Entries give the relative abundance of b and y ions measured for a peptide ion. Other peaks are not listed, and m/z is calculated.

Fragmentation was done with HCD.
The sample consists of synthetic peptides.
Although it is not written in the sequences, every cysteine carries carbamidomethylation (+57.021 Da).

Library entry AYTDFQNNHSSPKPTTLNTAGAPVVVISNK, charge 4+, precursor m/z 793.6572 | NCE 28
'147.113','15' <y1+>;
'235.108','343' <b2+>;
'261.156','30' <y2+>;
'336.155','98' <b3+>;
'348.188','123' <y3+>;
'428.269','840' <y8++>;
'451.182','34' <b4+>;
'461.272','147' <y4+>;
'463.787','46' <y9++>;
'527.816','7' <y11++>;
'560.340','167' <y5+>;
'578.340','11' <y12++>;
'598.251','21' <b5+>;
'633.263','12' <b11++>;
'659.409','256' <y6+>;
'672.985','28' <b18+++>;
'706.668','126' <b19+++>;
'726.309','31' <b6+>;
'730.347','14' <b20+++>;
'749.354','49' <b21+++>;
'758.477','98' <y7+>;
'773.033','18' <b22+++>;
'855.530','999' <y8+>;
'895.411','21' <b16++>;
'907.815','29' <y26+++>;
'926.567','48' <y9+>;
'946.158','37' <y27+++>;
'951.953','81' <b17++>;
'979.840','173' <y28+++>;
'983.588','563' <y10+>;
'1008.974','115' <b18++>;
'1054.625','111' <y11+>;
'1059.498','50' <b19++>;
'1095.016','28' <b20++>;
'1123.527','91' <b21++>;
'1155.673','27' <y12+>;
'1159.046','147' <b22++>;
'1178.486','11' <b10+>;
'1257.106','13' <b24++>;
'1265.518','39' <b11+>;
'1269.716','18' <y13+>

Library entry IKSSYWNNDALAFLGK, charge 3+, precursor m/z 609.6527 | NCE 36
'147.113','189' <y1+>;
'204.134','836' <y2+>;
'242.186','123' <b2+>;
'317.218','672' <y3+>;
'329.218','21' <b3+>;
'464.287','580' <y4+>;
'535.324','999' <y5+>;
'579.314','85' <b5+>;
'648.408','543' <y6+>;
'719.445','427' <y7+>;
'765.393','118' <b6+>;
'834.472','199' <y8+>;
'879.436','64' <b7+>;
'948.515','133' <y9+>;
'1062.558','28' <y10+>;
'1108.506','32' <b9+>;
'1179.543','34' <b10+>

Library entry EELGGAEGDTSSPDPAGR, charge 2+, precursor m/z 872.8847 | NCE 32
'175.119','37' <y1+>;
'232.140','73' <y2+>;
'259.092','294' <b2+>;
'372.177','30' <b3+>;
'400.230','999' <y4+>;
'429.198','29' <b4+>;
'486.219','26' <b5+>;
'515.257','21' <y5+>;
'557.257','43' <b6+>;
'612.310','295' <y6+>;
'686.299','29' <b7+>;
'687.300','25' <y15++>;
'699.342','177' <y7+>;
'743.842','38' <y16++>;
'786.374','174' <y8+>;
'858.348','26' <b9+>;
'887.422','214' <y9+>;
'1002.449','91' <y10+>;
'1059.470','445' <y11+>;
'1188.513','278' <y12+>;
'1259.550','86' <y13+>;
'1316.571','136' <y14+>;
'1373.593','269' <y15+>;
'1486.677','56' <y16+>

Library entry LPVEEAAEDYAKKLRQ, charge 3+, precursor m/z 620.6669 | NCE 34
'147.076','48' <y1+>;
'211.144','337' <b2+>;
'272.682','10' <y4++>;
'303.178','116' <y2+>;
'310.213','64' <b3+>;
'336.729','70' <y5++>;
'372.248','72' <y6++>;
'416.262','219' <y3+>;
'439.255','53' <b4+>;
'453.780','271' <y7++>;
'511.293','120' <y8++>;
'544.357','417' <y4+>;
'568.298','43' <b5+>;
'575.814','96' <y9++>;
'611.333','249' <y10++>;
'639.335','27' <b6+>;
'646.852','410' <y11++>;
'672.452','276' <y5+>;
'710.372','18' <b7+>;
'711.373','389' <y12++>;
'743.489','236' <y6+>;
'775.894','999' <y13++>;
'825.428','583' <y14++>;
'839.415','16' <b8+>;
'873.955','183' <y15++>;
'906.552','202' <y7+>;
'954.441','42' <b9+>;
'1021.579','174' <y8+>;
'1117.505','8' <b10+>;
'1150.621','166' <y9+>;
'1221.659','132' <y10+>;
'1292.696','84' <y11+>;
'1421.738','39' <y12+>;
'1550.781','28' <y13+>

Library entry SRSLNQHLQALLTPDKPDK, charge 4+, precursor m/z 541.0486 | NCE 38
'147.113','154' <y1+>;
'262.140','54' <y2+>;
'350.187','159' <y6++>;
'359.193','326' <y3+>;
'379.204','14' <b10+++>;
'400.711','16' <y7++>;
'412.212','258' <b7++>;
'444.257','15' <b4+>;
'468.754','254' <b8++>;
'487.287','167' <y4+>;
'488.276','53' <b13+++>;
'532.783','727' <b9++>;
'558.299','38' <b5+>;
'568.302','999' <b10++>;
'602.314','103' <y5+>;
'624.844','193' <b11++>;
'681.386','58' <b12++>;
'686.358','117' <b6+>;
'699.367','287' <y6+>;
'800.415','60' <y7+>;
'823.417','83' <b7+>;
'913.499','15' <y8+>;
'936.501','40' <b8+>

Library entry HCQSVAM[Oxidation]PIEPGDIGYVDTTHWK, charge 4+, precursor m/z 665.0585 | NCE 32
'147.113','129' <y1+>;
'257.097','57' <b4++>;
'298.097','115' <b2+>;
'306.632','152' <b5++>;
'333.192','190' <y2+>;
'336.677','29' <y5++>;
'342.150','369' <b6++>;
'394.190','27' <y6++>;
'415.668','230' <b7++>;
'426.155','63' <b3+>;
'443.725','46' <y7++>;
'464.194','19' <b8++>;
'470.251','133' <y3+>;
'496.909','26' <y13+++>;
'513.187','207' <b4+>;
'553.767','50' <y9++>;
'571.299','65' <y4+>;
'585.258','27' <b10++>;
'609.969','31' <y16+++>;
'610.309','119' <y10++>;
'612.256','430' <b5+>;
'667.822','18' <y11++>;
'672.346','205' <y5+>;
'683.293','999' <b6+>;
'696.333','51' <y12++>;
'744.859','531' <y13++>;
'787.373','366' <y6+>;
'787.379','366' <y21+++>;
'809.381','117' <y14++>;
'830.328','579' <b7+>;
'886.442','249' <y7+>;
'914.449','186' <y16++>;
'1049.505','101' <y8+>;
'1106.526','403' <y9+>;
'1169.508','47' <b10+>;
'1219.611','70' <y10+>;
'1334.638','25' <y11+>;
'1391.659','23' <y12+>;
'1488.712','201' <y13+>;
'1617.754','22' <y14+>

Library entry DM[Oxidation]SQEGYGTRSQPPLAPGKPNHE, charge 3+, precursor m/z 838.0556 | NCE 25
'263.070','272' <b2+>;
'285.119','64' <y2+>;
'350.102','95' <b3+>;
'389.696','109' <y7++>;
'425.214','57' <y8++>;
'478.160','67' <b4+>;
'496.215','115' <y4+>;
'530.283','63' <y10++>;
'578.809','999' <y11++>;
'607.203','98' <b5+>;
'614.749','37' <b11++>;
'664.224','28' <b6+>;
'678.778','109' <b12++>;
'727.304','65' <b13++>;
'775.831','33' <b14++>;
'778.384','509' <y7+>;
'843.440','188' <y16++>;
'849.421','156' <y8+>;
'867.891','111' <b16++>;
'924.971','46' <y17++>;
'953.482','308' <y18++>;
'962.505','61' <y9+>;
'1018.003','139' <y19++>;
'1059.558','146' <y10+>;
'1082.032','35' <y20++>;
'1125.549','129' <y21++>;
'1156.611','226' <y11+>;
'1356.548','129' <b12+>

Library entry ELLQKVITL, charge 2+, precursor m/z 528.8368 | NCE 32
'132.102','445' <y1+>;
'233.150','999' <y2+>;
'243.134','432' <b2+>;
'346.234','32' <y3+>;
'351.231','7' <y6++>;
'356.224','194' <b6++>;
'407.773','51' <y7++>;
'445.302','15' <y4+>;
'463.289','5' <b8++>;
'484.277','73' <b4+>;
'573.397','279' <y5+>;
'612.372','75' <b5+>;
'701.456','209' <y6+>;
'711.440','312' <b6+>;
'814.540','158' <y7+>;
'824.524','142' <b7+>;
'925.572','30' <b8+>

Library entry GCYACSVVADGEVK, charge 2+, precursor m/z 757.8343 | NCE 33
'147.113','109' <y1+>;
'218.059','999' <b2+>;
'246.181','189' <y2+>;
'375.224','21' <y3+>;
'381.123','415' <b3+>;
'432.245','440' <y4+>;
'452.160','154' <b4+>;
'532.258','26' <y10++>;
'547.272','238' <y5+>;
'612.190','19' <b5+>;
'618.309','504' <y6+>;
'699.223','11' <b6+>;
'717.378','524' <y7+>;
'798.291','14' <b7+>;
'816.446','224' <y8+>;
'903.478','501' <y9+>;
'1063.509','611' <y10+>;
'1134.546','499' <y11+>;
'1297.609','225' <y12+>

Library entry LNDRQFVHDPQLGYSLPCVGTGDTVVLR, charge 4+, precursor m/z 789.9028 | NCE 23
'175.119','93' <y1+>;
'288.203','62' <y2+>;
'387.271','93' <y3+>;
'430.745','42' <y8++>;
'459.256','31' <y9++>;
'486.340','39' <y4+>;
'507.592','32' <b13+++>;
'508.790','68' <y10++>;
'561.946','40' <b14+++>;
'563.275','87' <b9++>;
'590.957','97' <b15+++>;
'628.651','47' <b16+++>;
'637.332','967' <y12++>;
'661.002','32' <b17+++>;
'675.831','71' <b11++>;
'693.874','34' <y13++>;
'702.414','109' <y6+>;
'714.346','51' <b18+++>;
'732.373','153' <b12++>;
'747.369','79' <b19+++>;
'759.436','310' <y7+>;
'760.884','161' <b13++>;
'766.376','64' <b20+++>;
'774.389','75' <b6+>;
'842.416','186' <b14++>;
'860.484','153' <y8+>;
'873.458','43' <b7+>;
'885.932','311' <b15++>;
'917.505','653' <y9+>;
'942.474','999' <b16++>;
'1016.573','130' <y10+>;
'1071.015','181' <b18++>;
'1120.549','57' <b19++>;
'1125.544','52' <b9+>;
'1176.604','39' <y11+>;
'1273.657','152' <y12+>

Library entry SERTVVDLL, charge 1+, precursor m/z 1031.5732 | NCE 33
'373.183','108' <b3+>;
'474.231','41' <b4+>;
'573.299','38' <b5+>;
'672.367','68' <b6+>;
'787.394','999' <b7+>;
'815.499','86' <y7+>

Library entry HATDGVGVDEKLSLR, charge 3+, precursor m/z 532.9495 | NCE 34
'175.119','604' <y1+>;
'209.103','999' <b2+>;
'291.138','89' <b6++>;
'308.711','111' <y5++>;
'319.648','77' <b7++>;
'373.232','265' <y6++>;
'375.235','679' <y3+>;
'425.178','153' <b4+>;
'430.745','310' <y7++>;
'480.280','92' <y8++>;
'482.199','520' <b5+>;
'488.319','939' <y4+>;
'508.790','342' <y9++>;
'558.325','137' <y10++>;
'581.268','430' <b6+>;
'586.835','244' <y11++>;
'611.807','87' <b12++>;
'616.414','482' <y5+>;
'638.289','767' <b7+>;
'644.349','128' <y12++>;
'694.873','314' <y13++>;
'730.391','266' <y14++>;
'737.358','207' <b8+>;
'745.457','270' <y6+>;
'852.385','294' <b9+>;
'860.484','783' <y7+>;
'959.552','124' <y8+>;
'1016.573','431' <y9+>

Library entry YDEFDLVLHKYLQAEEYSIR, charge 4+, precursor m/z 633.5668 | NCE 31
'175.119','364' <y1+>;
'269.653','77' <y4++>;
'279.098','775' <b2+>;
'288.203','152' <y2+>;
'375.235','474' <y3+>;
'408.140','218' <b3+>;
'538.298','980' <y4+>;
'550.626','104' <y13+++>;
'621.344','69' <y15+++>;
'630.817','85' <b10++>;
'659.686','126' <y16+++>;
'667.341','999' <y5+>;
'670.235','112' <b5+>;
'700.364','307' <y11++>;
'708.709','247' <y17+++>;
'751.723','146' <y18+++>;
'768.890','691' <b12++>;
'768.894','691' <y12++>;
'790.065','324' <y19+++>;
'796.384','664' <y6+>;
'825.436','554' <y13++>;
'867.421','905' <y7+>;
'874.970','301' <y14++>;
'931.512','168' <y15++>;
'989.026','246' <y16++>;
'995.472','331' <b8+>;
'995.479','331' <y8+>;
'997.481','67' <b16++>;
'1062.560','102' <y17++>;
'1108.563','184' <y9+>;
'1271.627','287' <y10+>;
'1399.722','113' <y11+>

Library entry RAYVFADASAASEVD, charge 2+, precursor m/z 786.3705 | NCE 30
'233.113','814' <y2+>;
'447.727','372' <b8++>;
'490.277','351' <b4+>;
'491.243','378' <b9++>;
'526.762','319' <b10++>;
'562.280','704' <b11++>;
'637.346','376' <b5+>;
'708.383','381' <b6+>;
'823.410','673' <b7+>;
'894.447','509' <b8+>;
'981.479','669' <b9+>;
'1052.516','599' <b10+>;
'1123.553','556' <b11+>;
'1210.585','322' <b12+>;
'1339.628','999' <b13+>